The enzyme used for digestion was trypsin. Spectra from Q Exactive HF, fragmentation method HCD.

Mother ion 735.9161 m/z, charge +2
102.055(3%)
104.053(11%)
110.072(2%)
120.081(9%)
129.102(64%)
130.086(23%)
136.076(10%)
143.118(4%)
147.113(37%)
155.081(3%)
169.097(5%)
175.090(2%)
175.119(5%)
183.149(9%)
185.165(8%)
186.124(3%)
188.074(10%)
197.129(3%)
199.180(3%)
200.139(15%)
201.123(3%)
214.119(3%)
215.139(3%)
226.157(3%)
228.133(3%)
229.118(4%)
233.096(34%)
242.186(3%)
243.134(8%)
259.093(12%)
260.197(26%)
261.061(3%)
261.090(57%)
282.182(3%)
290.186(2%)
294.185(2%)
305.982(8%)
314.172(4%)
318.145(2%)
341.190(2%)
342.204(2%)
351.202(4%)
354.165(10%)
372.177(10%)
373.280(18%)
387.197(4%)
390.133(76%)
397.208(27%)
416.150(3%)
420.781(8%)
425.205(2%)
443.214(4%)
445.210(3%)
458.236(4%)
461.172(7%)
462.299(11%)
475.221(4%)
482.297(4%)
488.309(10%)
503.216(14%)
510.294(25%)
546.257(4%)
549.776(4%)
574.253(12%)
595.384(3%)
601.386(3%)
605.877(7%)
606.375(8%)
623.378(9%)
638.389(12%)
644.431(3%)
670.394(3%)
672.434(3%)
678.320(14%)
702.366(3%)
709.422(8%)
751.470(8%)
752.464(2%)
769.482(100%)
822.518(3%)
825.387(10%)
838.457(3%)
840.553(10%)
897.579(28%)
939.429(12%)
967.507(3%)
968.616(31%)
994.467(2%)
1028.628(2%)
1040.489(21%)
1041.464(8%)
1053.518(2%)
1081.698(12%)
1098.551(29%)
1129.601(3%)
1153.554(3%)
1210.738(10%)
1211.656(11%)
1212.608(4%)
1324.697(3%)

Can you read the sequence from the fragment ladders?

Precursor m/z 735.9161, charge 2+, neutral mass 1469.818 Da.

Reading from the C-terminal end, the y series starts at water plus a proton (19.018):
y1 147.113: +128.095 = K
y2 260.197: +113.084 = L/I
y3 373.280: +113.083 = L/I
y4 488.309: +115.029 = D
y5 601.386: +113.077 = L/I
y6 672.434: +71.048 = A
y7 769.482: +97.048 = P
y8 897.579: +128.097 = K
y9 968.616: +71.037 = A
y10 1081.698: +113.082 = L/I
y11 1210.738: +129.040 = E
Delta mass, final y ion to intact peptide (MH+): 260.09 = a gap that fits E + M (order open)

Series: b; read from: N-terminus; start: a proton (1.007):
b2 261.090: +260.083 = a gap that fits E + M (order open)
b3 390.133: +129.043 = E
b4 503.216: +113.083 = L/I
b5 574.253: +71.037 = A
b ion 1098.551: +524.298 = an open gap
MH+ - H2O - last b ion: 354.26 = an open gap

Putting the steps together: [260.083]ELAKPALDLLK. This is not a full sequence. L stands for leucine or isoleucine, which have the same mass.

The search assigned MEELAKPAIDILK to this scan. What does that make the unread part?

260.083: ME, 260.083 by calculation
Calculated mass 1469.816 Da; observed 1469.818 Da.

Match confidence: high, 99%
Ion assignments: 769.482 = y7; 390.133 = b3; 129.102 = y1-18; 261.090 = b2; 147.113 = y1; 233.096 = a2; 968.616 = y9; 1098.551 = b10; 897.579 = y8; 397.208 = internal PAID; 260.197 = y2; 510.294 = internal PAIDI; 130.086 = y1-17; 373.280 = y3; 200.139 = internal AK; 503.216 = b4; 574.253 = b5; 1081.698 = y10; 259.093 = internal EE; 104.053 = Imm-M; 1210.738 = y11; 372.177 = internal EEL; 488.309 = y4; 354.165 = internal EEL-18; 623.378 = internal PAIDIL; 606.375 = y11^2 isotope; 243.134 = internal EL; 751.470 = y7-18; 605.877 = y11^2; 169.097 = internal PA; 475.221 = a4; 546.257 = a5; 229.118 = internal ID; 549.776 = b10^2; 443.214 = internal EELA; 314.172 = internal ELA; 102.055 = Imm-E; 215.139 = internal EL-28; 226.157 = internal KP; 282.182 = internal PAI; 672.434 = y6; 601.386 = y5; 242.186 = y2-18; 201.123 = internal ID-28; 670.394 = y12^2; 342.204 = internal IDI; 752.464 = y7-17